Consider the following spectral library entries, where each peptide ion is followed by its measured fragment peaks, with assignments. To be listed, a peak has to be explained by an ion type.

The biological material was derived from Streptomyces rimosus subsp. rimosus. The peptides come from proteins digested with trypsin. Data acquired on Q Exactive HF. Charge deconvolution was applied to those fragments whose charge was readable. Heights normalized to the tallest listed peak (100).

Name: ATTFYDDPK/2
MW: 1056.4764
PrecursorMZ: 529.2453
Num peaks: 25
74.061 21 immonium T
84.082 8 immonium K-NH3
101.108 3 immonium K
120.081 8 immonium F
129.103 13 y1-H2O
130.086 4 y1-NH3
136.076 6 immonium Y
145.098 23 a2
147.113 12 y1
155.081 7 b2-H2O
173.093 16 b2
221.129 17 internal TF-CO
226.156 12 y2-H2O
227.140 4 y2-NH3
244.166 100 y2
249.123 7 internal TF
256.129 10 b3-H2O
341.182 5 y3-H2O
359.194 8 y3
394.127 8 internal YDD
474.220 5 y4
541.192 4 internal FYDD
637.283 22 y5
784.355 15 y6
885.402 13 y7
Assignment confidence: 0.99